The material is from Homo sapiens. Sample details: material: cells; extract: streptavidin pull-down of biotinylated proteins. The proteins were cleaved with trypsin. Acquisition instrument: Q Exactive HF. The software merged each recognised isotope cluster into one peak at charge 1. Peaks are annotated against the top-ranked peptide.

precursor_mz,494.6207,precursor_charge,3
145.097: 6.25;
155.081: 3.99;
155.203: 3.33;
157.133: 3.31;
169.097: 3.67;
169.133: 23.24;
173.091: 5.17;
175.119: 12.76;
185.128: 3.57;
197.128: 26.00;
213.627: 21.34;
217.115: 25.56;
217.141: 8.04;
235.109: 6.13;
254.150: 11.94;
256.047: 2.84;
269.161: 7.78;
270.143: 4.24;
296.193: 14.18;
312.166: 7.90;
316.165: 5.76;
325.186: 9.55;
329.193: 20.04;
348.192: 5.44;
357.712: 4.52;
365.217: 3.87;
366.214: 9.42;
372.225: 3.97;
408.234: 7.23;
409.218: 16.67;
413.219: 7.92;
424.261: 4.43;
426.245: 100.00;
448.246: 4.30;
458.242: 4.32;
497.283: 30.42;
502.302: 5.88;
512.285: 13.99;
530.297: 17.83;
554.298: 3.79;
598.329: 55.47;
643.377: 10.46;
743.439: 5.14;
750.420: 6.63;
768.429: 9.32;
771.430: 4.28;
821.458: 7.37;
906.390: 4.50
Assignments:
| m/z | ion |
|---|---|
| 145.097 | internal TA-28 |
| 155.081 | internal PG |
| 157.133 | internal IA-28 |
| 169.097 | internal AP |
| 169.133 | a2 |
| 173.091 | internal TA |
| 175.119 | y1 |
| 185.128 | internal IA |
| 197.128 | b2 |
| 213.627 | y4(2+) |
| 235.109 | internal SF |
| 270.143 | internal TAP |
| 296.193 | b3 |
| 312.166 | y3-17 |
| 329.193 | y3 |
| 348.192 | internal SFI |
| 365.217 | b4-18 |
| 408.234 | y4-18 |
| 409.218 | y4-17 |
| 426.245 | y4 |
| 497.283 | y5 |
| 502.302 | a5 |
| 512.285 | b5-18 |
| 530.297 | b5 |
| 598.329 | y6 |
| 643.377 | b6 |
| 743.439 | a8 |
| 750.420 | y8-18 |
| 768.429 | y8 |
| 771.430 | b8 |
| 821.458 | y9-18 |
Candidate: PVVSFIAGLTAPPGR (confidence 99%)
Calculated monoisotopic mass: 1480.8402 Da
Cleavages seen: 11 of 14
Protein: Succinate--CoA ligase [ADP/GDP-forming] subunit alpha, mitochondrial (SUCLG1, P53597)
Location: 281-295
Residues the ladder does not order: P1-V2, S4-F5, P13-G14